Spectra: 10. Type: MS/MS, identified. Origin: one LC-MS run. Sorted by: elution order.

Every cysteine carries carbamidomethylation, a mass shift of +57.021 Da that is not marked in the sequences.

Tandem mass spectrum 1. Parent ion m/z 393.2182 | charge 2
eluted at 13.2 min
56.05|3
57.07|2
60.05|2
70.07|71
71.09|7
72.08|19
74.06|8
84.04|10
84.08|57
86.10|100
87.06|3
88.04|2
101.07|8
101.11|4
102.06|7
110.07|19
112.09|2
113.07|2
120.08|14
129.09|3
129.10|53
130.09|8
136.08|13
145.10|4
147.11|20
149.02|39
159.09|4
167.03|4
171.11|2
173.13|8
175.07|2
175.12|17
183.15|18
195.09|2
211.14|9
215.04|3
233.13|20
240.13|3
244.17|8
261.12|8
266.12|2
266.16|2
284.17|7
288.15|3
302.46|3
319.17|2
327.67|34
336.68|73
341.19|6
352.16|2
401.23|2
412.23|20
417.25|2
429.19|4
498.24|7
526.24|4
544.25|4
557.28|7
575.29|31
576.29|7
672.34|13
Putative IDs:
1. LPYAGHK, 0.99
Molecular formula: C37H56N10O9 | Matched intensity: 69% | Protein: Serpin domain-containing protein (A0A7M7H4H3) | Location: 254-260 | Species: Nasonia vitripennis | Neutral mass: 784.422 Da
Fragment annotation:
56.05|3 [unassigned]
57.07|2 [unassigned]
60.05|2 [unassigned]
70.07|71 [imm. P]
71.09|7 [unassigned]
72.08|19 [unassigned]
74.06|8 [unassigned]
84.04|10 [unassigned]
84.08|57 [imm. K-NH3]
86.10|100 [imm. L/I]
87.06|3 [unassigned]
88.04|2 [unassigned]
101.07|8 [unassigned]
101.11|4 [imm. K]
102.06|7 [unassigned]
110.07|19 [imm. H]
112.09|2 [unassigned]
113.07|2 [unassigned]
120.08|14 [unassigned]
129.09|3 [unassigned]
129.10|53 [y1-H2O]
130.09|8 [y1-NH3]
136.08|13 [imm. Y]
145.10|4 [unassigned]
147.11|20 [y1]
149.02|39 [unassigned]
159.09|4 [unassigned]
167.03|4 [unassigned]
171.11|2 [unassigned]
173.13|8 [unassigned]
175.07|2 [unassigned]
175.12|17 [unassigned]
183.15|18 [a2]
195.09|2 [int. GH]
211.14|9 [b2]
215.04|3 [unassigned]
233.13|20 [int. PY-CO]
240.13|3 [unassigned]
244.17|8 [unassigned]
261.12|8 [int. PY]
266.12|2 [int. AGH]
266.16|2 [y2-H2O]
284.17|7 [y2]
288.15|3 [y5(2+)]
302.46|3 [unassigned]
319.17|2 [unassigned]
327.67|34 [unassigned]
336.68|73 [y6(2+)]
341.19|6 [y3]
352.16|2 [unassigned]
401.23|2 [unassigned]
412.23|20 [y4]
417.25|2 [unassigned]
429.19|4 [int. YAGH]
498.24|7 [unassigned]
526.24|4 [int. PYAGH]
544.25|4 [unassigned]
557.28|7 [unassigned]
575.29|31 [y5]
576.29|7 [unassigned]
672.34|13 [y6]

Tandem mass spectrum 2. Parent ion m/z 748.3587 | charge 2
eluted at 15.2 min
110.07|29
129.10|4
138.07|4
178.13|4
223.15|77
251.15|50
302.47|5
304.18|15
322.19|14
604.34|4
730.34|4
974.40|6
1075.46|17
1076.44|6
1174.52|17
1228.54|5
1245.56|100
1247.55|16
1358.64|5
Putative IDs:
1. HIAVTNMNEHSSR, 0.90
Molecular formula: C60H98N22O21S | Matched intensity: 88% | Neutral mass: 1494.703 Da
Fragment annotation:
110.07|29 [imm. H]
129.10|4 [unassigned]
138.07|4 [unassigned]
178.13|4 [unassigned]
223.15|77 [a2]
251.15|50 [b2]
302.47|5 [unassigned]
304.18|15 [b3-H2O]
322.19|14 [b3]
604.34|4 [unassigned]
730.34|4 [unassigned]
974.40|6 [y8]
1075.46|17 [y9]
1076.44|6 [unassigned]
1174.52|17 [y10]
1228.54|5 [y11-NH3]
1245.56|100 [y11]
1247.55|16 [unassigned]
1358.64|5 [y12]

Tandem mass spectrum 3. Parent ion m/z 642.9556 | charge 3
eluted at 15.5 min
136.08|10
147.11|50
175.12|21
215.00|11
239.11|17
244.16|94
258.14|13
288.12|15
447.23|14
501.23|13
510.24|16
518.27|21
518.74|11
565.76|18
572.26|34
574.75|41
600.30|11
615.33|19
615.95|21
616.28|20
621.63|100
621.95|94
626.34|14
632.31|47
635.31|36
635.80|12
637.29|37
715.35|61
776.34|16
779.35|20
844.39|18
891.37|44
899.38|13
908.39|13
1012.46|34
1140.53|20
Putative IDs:
1. HRYDGFDKEM[Oxidation]NANASR, 0.99
Molecular formula: C79H119N27O28S | Matched intensity: 49% | Neutral mass: 1925.845 Da
Fragment annotation:
136.08|10 [imm. Y]
147.11|50 [unassigned]
175.12|21 [y1]
215.00|11 [unassigned]
239.11|17 [unassigned]
244.16|94 [unassigned]
258.14|13 [unassigned]
288.12|15 [unassigned]
447.23|14 [y4]
501.23|13 [b8-H2O(2+)]
510.24|16 [b8(2+)]
518.27|21 [y5]
518.74|11 [y9(2+)]
565.76|18 [b9-H2O(2+)]
572.26|34 [b4]
574.75|41 [b9(2+)]
600.30|11 [unassigned]
615.33|19 [unassigned]
615.95|21 [unassigned]
616.28|20 [unassigned]
621.63|100 [prec-CH4SO(3+)]
621.95|94 [unassigned]
626.34|14 [unassigned]
632.31|47 [y6]
635.31|36 [unassigned]
635.80|12 [unassigned]
637.29|37 [unassigned]
715.35|61 [y7-CH4SO]
776.34|16 [b6]
779.35|20 [y7]
844.39|18 [y8-CH4SO]
891.37|44 [b7]
899.38|13 [unassigned]
908.39|13 [y8]
1012.46|34 [unassigned]
1140.53|20 [unassigned]

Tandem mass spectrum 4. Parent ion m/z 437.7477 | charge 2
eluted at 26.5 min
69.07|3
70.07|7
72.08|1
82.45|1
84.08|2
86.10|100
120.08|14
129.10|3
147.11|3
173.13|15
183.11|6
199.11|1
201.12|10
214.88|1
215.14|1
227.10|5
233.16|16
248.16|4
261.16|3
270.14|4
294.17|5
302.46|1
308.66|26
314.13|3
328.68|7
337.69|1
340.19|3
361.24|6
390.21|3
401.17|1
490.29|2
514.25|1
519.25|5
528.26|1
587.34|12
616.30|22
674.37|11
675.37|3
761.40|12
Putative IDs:
1. ISSPELTK, 0.99
Molecular formula: C38H67N9O14 | Matched intensity: 69% | Neutral mass: 873.481 Da
Fragment annotation:
69.07|3 [unassigned]
70.07|7 [imm. P]
72.08|1 [unassigned]
82.45|1 [unassigned]
84.08|2 [imm. K-NH3]
86.10|100 [imm. L/I]
120.08|14 [unassigned]
129.10|3 [y1-H2O]
147.11|3 [y1]
173.13|15 [a2]
183.11|6 [b2-H2O]
199.11|1 [int. PE-CO]
201.12|10 [b2]
214.88|1 [unassigned]
215.14|1 [int. LT]
227.10|5 [int. PE]
233.16|16 [unassigned]
248.16|4 [y2]
261.16|3 [unassigned]
270.14|4 [b3-H2O]
294.17|5 [y5(2+)]
302.46|1 [unassigned]
308.66|26 [unassigned]
314.13|3 [int. SPE]
328.68|7 [y6-H2O(2+)]
337.69|1 [y6(2+)]
340.19|3 [int. PEL]
361.24|6 [y3]
390.21|3 [unassigned]
401.17|1 [int. SSPE]
490.29|2 [y4]
514.25|1 [b5]
519.25|5 [unassigned]
528.26|1 [unassigned]
587.34|12 [y5]
616.30|22 [unassigned]
674.37|11 [y6]
675.37|3 [unassigned]
761.40|12 [y7]

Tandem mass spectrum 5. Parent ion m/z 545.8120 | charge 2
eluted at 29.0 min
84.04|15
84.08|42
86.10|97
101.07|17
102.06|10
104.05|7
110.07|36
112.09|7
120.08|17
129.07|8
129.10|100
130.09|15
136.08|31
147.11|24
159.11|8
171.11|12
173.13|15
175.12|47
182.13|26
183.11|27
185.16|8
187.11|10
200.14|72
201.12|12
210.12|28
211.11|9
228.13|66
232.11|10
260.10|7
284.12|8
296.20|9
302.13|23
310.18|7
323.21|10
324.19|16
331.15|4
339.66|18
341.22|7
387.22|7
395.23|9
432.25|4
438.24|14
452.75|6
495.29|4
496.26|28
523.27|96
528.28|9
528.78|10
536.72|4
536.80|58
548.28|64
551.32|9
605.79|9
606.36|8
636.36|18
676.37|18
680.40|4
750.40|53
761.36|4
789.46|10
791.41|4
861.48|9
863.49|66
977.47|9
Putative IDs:
1. QVINLPNHR, 0.99
Molecular formula: C47H79N17O13 | Matched intensity: 52% | Protein: Uncharacterized protein (A0A7M7PWV4) | Location: 309-317 | Species: Nasonia vitripennis | Neutral mass: 1089.609 Da
Fragment annotation:
84.04|15 [imm. Q-NH3]
84.08|42 [unassigned]
86.10|97 [imm. L/I]
101.07|17 [a1]
102.06|10 [unassigned]
104.05|7 [unassigned]
110.07|36 [imm. H]
112.09|7 [imm. R-NH3]
120.08|17 [unassigned]
129.07|8 [unassigned]
129.10|100 [unassigned]
130.09|15 [unassigned]
136.08|31 [unassigned]
147.11|24 [unassigned]
159.11|8 [unassigned]
171.11|12 [unassigned]
173.13|15 [unassigned]
175.12|47 [y1]
182.13|26 [unassigned]
183.11|27 [unassigned]
185.16|8 [unassigned]
187.11|10 [unassigned]
200.14|72 [a2]
201.12|12 [unassigned]
210.12|28 [b2-H2O]
211.11|9 [b2-NH3]
228.13|66 [b2]
232.11|10 [unassigned]
260.10|7 [unassigned]
284.12|8 [unassigned]
296.20|9 [unassigned]
302.13|23 [unassigned]
310.18|7 [unassigned]
323.21|10 [b3-H2O]
324.19|16 [b3-NH3]
331.15|4 [unassigned]
339.66|18 [unassigned]
341.22|7 [b3]
387.22|7 [unassigned]
395.23|9 [unassigned]
432.25|4 [y7(2+)]
438.24|14 [b4-NH3]
452.75|6 [unassigned]
495.29|4 [unassigned]
496.26|28 [unassigned]
523.27|96 [y4]
528.28|9 [unassigned]
528.78|10 [unassigned]
536.72|4 [unassigned]
536.80|58 [prec-H2O(2+)]
548.28|64 [unassigned]
551.32|9 [b5-NH3]
605.79|9 [unassigned]
606.36|8 [unassigned]
636.36|18 [y5]
676.37|18 [unassigned]
680.40|4 [unassigned]
750.40|53 [y6]
761.36|4 [unassigned]
789.46|10 [unassigned]
791.41|4 [unassigned]
861.48|9 [unassigned]
863.49|66 [y7]
977.47|9 [unassigned]

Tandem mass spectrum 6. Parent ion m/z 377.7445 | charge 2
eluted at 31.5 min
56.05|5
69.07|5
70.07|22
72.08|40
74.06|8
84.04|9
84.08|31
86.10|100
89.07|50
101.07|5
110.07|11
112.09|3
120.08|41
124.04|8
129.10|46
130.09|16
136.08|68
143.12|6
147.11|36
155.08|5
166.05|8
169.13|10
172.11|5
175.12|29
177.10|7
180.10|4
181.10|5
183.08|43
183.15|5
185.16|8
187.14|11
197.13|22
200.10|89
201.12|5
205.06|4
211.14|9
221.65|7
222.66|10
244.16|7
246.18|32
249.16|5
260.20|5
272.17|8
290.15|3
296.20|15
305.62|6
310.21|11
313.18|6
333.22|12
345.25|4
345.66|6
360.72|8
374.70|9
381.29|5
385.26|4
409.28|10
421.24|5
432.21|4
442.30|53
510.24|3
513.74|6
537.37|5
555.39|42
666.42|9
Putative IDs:
1. AQLPVVK, 0.99
Molecular formula: C35H63N9O9 | Matched intensity: 63% | Protein: Mesoderm induction early response protein 1 (100122880, A0A7M7IWW1) | Location: 297-303 | Species: Nasonia vitripennis | Neutral mass: 753.474 Da
Fragment annotation:
56.05|5 [unassigned]
69.07|5 [unassigned]
70.07|22 [imm. P]
72.08|40 [imm. V]
74.06|8 [unassigned]
84.04|9 [imm. Q-NH3]
84.08|31 [imm. K-NH3]
86.10|100 [imm. L/I]
89.07|50 [unassigned]
101.07|5 [imm. Q]
110.07|11 [unassigned]
112.09|3 [unassigned]
120.08|41 [unassigned]
124.04|8 [unassigned]
129.10|46 [y1-H2O]
130.09|16 [y1-NH3]
136.08|68 [unassigned]
143.12|6 [unassigned]
147.11|36 [y1]
155.08|5 [unassigned]
166.05|8 [unassigned]
169.13|10 [int. PV-CO]
172.11|5 [a2]
175.12|29 [unassigned]
177.10|7 [unassigned]
180.10|4 [unassigned]
181.10|5 [unassigned]
183.08|43 [b2-NH3]
183.15|5 [int. LP-CO]
185.16|8 [unassigned]
187.14|11 [unassigned]
197.13|22 [int. PV]
200.10|89 [b2]
201.12|5 [unassigned]
205.06|4 [unassigned]
211.14|9 [int. LP]
221.65|7 [y4(2+)]
222.66|10 [unassigned]
244.16|7 [unassigned]
246.18|32 [y2]
249.16|5 [unassigned]
260.20|5 [unassigned]
272.17|8 [unassigned]
290.15|3 [unassigned]
296.20|15 [int. PVV]
305.62|6 [unassigned]
310.21|11 [int. LPV]
313.18|6 [b3]
333.22|12 [unassigned]
345.25|4 [y3]
345.66|6 [unassigned]
360.72|8 [unassigned]
374.70|9 [unassigned]
381.29|5 [unassigned]
385.26|4 [unassigned]
409.28|10 [int. LPVV]
421.24|5 [unassigned]
432.21|4 [unassigned]
442.30|53 [y4]
510.24|3 [unassigned]
513.74|6 [unassigned]
537.37|5 [unassigned]
555.39|42 [y5]
666.42|9 [y6-NH3]

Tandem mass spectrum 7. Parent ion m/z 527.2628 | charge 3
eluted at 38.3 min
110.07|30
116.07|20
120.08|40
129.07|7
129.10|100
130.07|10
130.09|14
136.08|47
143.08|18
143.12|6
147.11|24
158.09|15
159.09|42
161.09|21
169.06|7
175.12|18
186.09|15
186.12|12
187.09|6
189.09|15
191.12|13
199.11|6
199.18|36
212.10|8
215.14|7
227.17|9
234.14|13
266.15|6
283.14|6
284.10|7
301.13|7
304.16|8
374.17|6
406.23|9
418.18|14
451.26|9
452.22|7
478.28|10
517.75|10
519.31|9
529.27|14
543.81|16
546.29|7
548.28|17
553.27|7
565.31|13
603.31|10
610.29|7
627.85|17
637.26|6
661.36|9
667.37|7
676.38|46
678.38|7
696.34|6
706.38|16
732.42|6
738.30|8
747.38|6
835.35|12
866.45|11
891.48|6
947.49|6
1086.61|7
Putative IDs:
1. STWNAEGKPEFVKS, 0.90
Molecular formula: C71H106N18O23 | Matched intensity: 19% | Protein: mRNA cap guanine-N(7) methyltransferase (100118581, A0A7M7G3C9) | Location: 439-452 | Species: Nasonia vitripennis | Neutral mass: 1578.767 Da
Fragment annotation:
110.07|30 [unassigned]
116.07|20 [unassigned]
120.08|40 [imm. F]
129.07|7 [unassigned]
129.10|100 [unassigned]
130.07|10 [unassigned]
130.09|14 [unassigned]
136.08|47 [unassigned]
143.08|18 [unassigned]
143.12|6 [unassigned]
147.11|24 [unassigned]
158.09|15 [unassigned]
159.09|42 [imm. W]
161.09|21 [a2]
169.06|7 [unassigned]
175.12|18 [unassigned]
186.09|15 [unassigned]
186.12|12 [unassigned]
187.09|6 [unassigned]
189.09|15 [b2]
191.12|13 [unassigned]
199.11|6 [unassigned]
199.18|36 [unassigned]
212.10|8 [unassigned]
215.14|7 [unassigned]
227.17|9 [unassigned]
234.14|13 [y2]
266.15|6 [unassigned]
283.14|6 [unassigned]
284.10|7 [unassigned]
301.13|7 [unassigned]
304.16|8 [unassigned]
374.17|6 [unassigned]
406.23|9 [unassigned]
418.18|14 [unassigned]
451.26|9 [unassigned]
452.22|7 [unassigned]
478.28|10 [unassigned]
517.75|10 [unassigned]
519.31|9 [unassigned]
529.27|14 [unassigned]
543.81|16 [unassigned]
546.29|7 [y10(2+)]
548.28|17 [unassigned]
553.27|7 [unassigned]
565.31|13 [unassigned]
603.31|10 [y11(2+)]
610.29|7 [unassigned]
627.85|17 [unassigned]
637.26|6 [unassigned]
661.36|9 [unassigned]
667.37|7 [unassigned]
676.38|46 [unassigned]
678.38|7 [unassigned]
696.34|6 [y12(2+)]
706.38|16 [y6]
732.42|6 [unassigned]
738.30|8 [unassigned]
747.38|6 [unassigned]
835.35|12 [unassigned]
866.45|11 [unassigned]
891.48|6 [y8]
947.49|6 [unassigned]
1086.61|7 [unassigned]

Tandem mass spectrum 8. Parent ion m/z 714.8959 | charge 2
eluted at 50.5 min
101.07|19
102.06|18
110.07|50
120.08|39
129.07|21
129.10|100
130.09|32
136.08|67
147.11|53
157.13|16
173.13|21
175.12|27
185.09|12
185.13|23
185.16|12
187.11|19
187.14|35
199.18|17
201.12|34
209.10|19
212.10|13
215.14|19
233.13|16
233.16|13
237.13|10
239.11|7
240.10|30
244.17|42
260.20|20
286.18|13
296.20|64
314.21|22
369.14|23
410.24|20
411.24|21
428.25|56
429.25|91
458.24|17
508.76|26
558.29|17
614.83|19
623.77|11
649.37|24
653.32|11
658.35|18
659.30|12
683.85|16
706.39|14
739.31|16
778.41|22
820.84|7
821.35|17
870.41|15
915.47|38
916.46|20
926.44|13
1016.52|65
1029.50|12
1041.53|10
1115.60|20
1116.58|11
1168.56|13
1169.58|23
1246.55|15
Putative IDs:
1. LSLVTHEFNQIK, 0.99
Molecular formula: C65H105N17O19 | Matched intensity: 49% | Neutral mass: 1427.777 Da
Fragment annotation:
101.07|19 [imm. Q]
102.06|18 [imm. E]
110.07|50 [imm. H]
120.08|39 [imm. F]
129.07|21 [unassigned]
129.10|100 [y1-H2O]
130.09|32 [y1-NH3]
136.08|67 [unassigned]
147.11|53 [y1]
157.13|16 [unassigned]
173.13|21 [a2]
175.12|27 [unassigned]
185.09|12 [unassigned]
185.13|23 [unassigned]
185.16|12 [unassigned]
187.11|19 [unassigned]
187.14|35 [unassigned]
199.18|17 [unassigned]
201.12|34 [b2]
209.10|19 [unassigned]
212.10|13 [unassigned]
215.14|19 [unassigned]
233.13|16 [unassigned]
233.16|13 [unassigned]
237.13|10 [unassigned]
239.11|7 [int. TH]
240.10|30 [unassigned]
244.17|42 [unassigned]
260.20|20 [y2]
286.18|13 [unassigned]
296.20|64 [b3-H2O]
314.21|22 [b3]
369.14|23 [unassigned]
410.24|20 [unassigned]
411.24|21 [unassigned]
428.25|56 [unassigned]
429.25|91 [unassigned]
458.24|17 [y7(2+)]
508.76|26 [y8(2+)]
558.29|17 [y9(2+)]
614.83|19 [y10(2+)]
623.77|11 [unassigned]
649.37|24 [y5]
653.32|11 [unassigned]
658.35|18 [y11(2+)]
659.30|12 [unassigned]
683.85|16 [unassigned]
706.39|14 [prec-NH3(2+)]
739.31|16 [unassigned]
778.41|22 [y6]
820.84|7 [unassigned]
821.35|17 [unassigned]
870.41|15 [unassigned]
915.47|38 [y7]
916.46|20 [unassigned]
926.44|13 [unassigned]
1016.52|65 [y8]
1029.50|12 [unassigned]
1041.53|10 [b9]
1115.60|20 [y9]
1116.58|11 [unassigned]
1168.56|13 [unassigned]
1169.58|23 [b10]
1246.55|15 [unassigned]

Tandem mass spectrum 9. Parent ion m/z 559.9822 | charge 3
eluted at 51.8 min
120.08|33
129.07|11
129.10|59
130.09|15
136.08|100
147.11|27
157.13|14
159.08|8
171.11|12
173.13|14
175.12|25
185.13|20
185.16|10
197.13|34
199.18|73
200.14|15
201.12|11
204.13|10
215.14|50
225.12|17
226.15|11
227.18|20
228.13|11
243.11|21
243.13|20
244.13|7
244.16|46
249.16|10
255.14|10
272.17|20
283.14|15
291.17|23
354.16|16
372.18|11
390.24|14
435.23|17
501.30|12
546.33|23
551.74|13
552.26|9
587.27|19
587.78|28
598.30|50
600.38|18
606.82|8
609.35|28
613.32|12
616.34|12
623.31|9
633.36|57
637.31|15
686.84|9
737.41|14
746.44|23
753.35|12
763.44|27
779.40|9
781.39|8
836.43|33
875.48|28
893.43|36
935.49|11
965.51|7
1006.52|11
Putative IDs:
1. LITGLGSAEVQPHLSR, 0.90
Molecular formula: C73H124N22O23 | Matched intensity: 12% | Neutral mass: 1676.925 Da
Fragment annotation:
120.08|33 [unassigned]
129.07|11 [unassigned]
129.10|59 [unassigned]
130.09|15 [unassigned]
136.08|100 [unassigned]
147.11|27 [unassigned]
157.13|14 [unassigned]
159.08|8 [unassigned]
171.11|12 [unassigned]
173.13|14 [unassigned]
175.12|25 [y1]
185.13|20 [unassigned]
185.16|10 [unassigned]
197.13|34 [unassigned]
199.18|73 [a2]
200.14|15 [unassigned]
201.12|11 [unassigned]
204.13|10 [unassigned]
215.14|50 [unassigned]
225.12|17 [unassigned]
226.15|11 [unassigned]
227.18|20 [b2]
228.13|11 [unassigned]
243.11|21 [unassigned]
243.13|20 [unassigned]
244.13|7 [unassigned]
244.16|46 [unassigned]
249.16|10 [unassigned]
255.14|10 [unassigned]
272.17|20 [unassigned]
283.14|15 [unassigned]
291.17|23 [unassigned]
354.16|16 [unassigned]
372.18|11 [unassigned]
390.24|14 [unassigned]
435.23|17 [unassigned]
501.30|12 [unassigned]
546.33|23 [unassigned]
551.74|13 [unassigned]
552.26|9 [unassigned]
587.27|19 [unassigned]
587.78|28 [unassigned]
598.30|50 [unassigned]
600.38|18 [unassigned]
606.82|8 [unassigned]
609.35|28 [y5]
613.32|12 [unassigned]
616.34|12 [unassigned]
623.31|9 [unassigned]
633.36|57 [unassigned]
637.31|15 [unassigned]
686.84|9 [unassigned]
737.41|14 [y6]
746.44|23 [unassigned]
753.35|12 [unassigned]
763.44|27 [unassigned]
779.40|9 [unassigned]
781.39|8 [unassigned]
836.43|33 [unassigned]
875.48|28 [unassigned]
893.43|36 [unassigned]
935.49|11 [unassigned]
965.51|7 [y8]
1006.52|11 [unassigned]

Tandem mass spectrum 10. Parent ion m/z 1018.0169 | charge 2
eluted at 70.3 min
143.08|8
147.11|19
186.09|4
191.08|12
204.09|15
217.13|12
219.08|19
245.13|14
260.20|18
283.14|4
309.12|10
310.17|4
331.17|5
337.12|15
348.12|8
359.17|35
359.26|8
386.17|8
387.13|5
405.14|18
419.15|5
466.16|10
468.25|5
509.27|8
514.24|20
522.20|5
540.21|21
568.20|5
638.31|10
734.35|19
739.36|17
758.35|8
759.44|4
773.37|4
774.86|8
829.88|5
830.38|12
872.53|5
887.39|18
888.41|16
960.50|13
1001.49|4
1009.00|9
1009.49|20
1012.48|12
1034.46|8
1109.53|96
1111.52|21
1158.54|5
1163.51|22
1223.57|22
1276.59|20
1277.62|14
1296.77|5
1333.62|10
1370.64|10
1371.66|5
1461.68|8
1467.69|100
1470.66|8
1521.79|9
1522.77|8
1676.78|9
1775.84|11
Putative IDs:
1. DRNQPFEFELGQSQVIK, 0.99
Molecular formula: C90H139N25O29 | Matched intensity: 32% | Neutral mass: 2034.019 Da
Fragment annotation:
143.08|8 [unassigned]
147.11|19 [y1]
186.09|4 [unassigned]
191.08|12 [unassigned]
204.09|15 [unassigned]
217.13|12 [unassigned]
219.08|19 [unassigned]
245.13|14 [unassigned]
260.20|18 [y2]
283.14|4 [unassigned]
309.12|10 [unassigned]
310.17|4 [unassigned]
331.17|5 [unassigned]
337.12|15 [unassigned]
348.12|8 [unassigned]
359.17|35 [unassigned]
359.26|8 [y3]
386.17|8 [b3]
387.13|5 [unassigned]
405.14|18 [unassigned]
419.15|5 [unassigned]
466.16|10 [unassigned]
468.25|5 [unassigned]
509.27|8 [unassigned]
514.24|20 [b4]
522.20|5 [unassigned]
540.21|21 [unassigned]
568.20|5 [unassigned]
638.31|10 [unassigned]
734.35|19 [unassigned]
739.36|17 [unassigned]
758.35|8 [b6]
759.44|4 [y7]
773.37|4 [unassigned]
774.86|8 [b13(2+)]
829.88|5 [b14-H2O(2+)]
830.38|12 [b14-NH3(2+)]
872.53|5 [y8]
887.39|18 [b7]
888.41|16 [b15(2+)]
960.50|13 [y16(2+)]
1001.49|4 [unassigned]
1009.00|9 [prec-H2O(2+)]
1009.49|20 [prec-NH3(2+)]
1012.48|12 [unassigned]
1034.46|8 [b8]
1109.53|96 [unassigned]
1111.52|21 [unassigned]
1158.54|5 [unassigned]
1163.51|22 [b9]
1223.57|22 [unassigned]
1276.59|20 [b10]
1277.62|14 [unassigned]
1296.77|5 [unassigned]
1333.62|10 [b11]
1370.64|10 [unassigned]
1371.66|5 [unassigned]
1461.68|8 [b12]
1467.69|100 [unassigned]
1470.66|8 [unassigned]
1521.79|9 [y13]
1522.77|8 [unassigned]
1676.78|9 [b14]
1775.84|11 [b15]
Probable co-eluting peptide: SMEGYPFNPCLTEAQYK [z=2] - b2 219.08, y2 310.17, b3 348.12, b4 405.14, y4 509.27, b5 568.20, y5 638.31, y6 739.36, y8 1012.48, y9 1109.53, y10 1223.57, y11 1370.64, y12 1467.69

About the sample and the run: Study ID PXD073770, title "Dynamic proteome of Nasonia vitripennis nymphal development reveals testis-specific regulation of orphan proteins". In terms of species, the sample is from Nasonia vitripennis. The digest was prepared with trypsin. The data come from Q Exactive HF.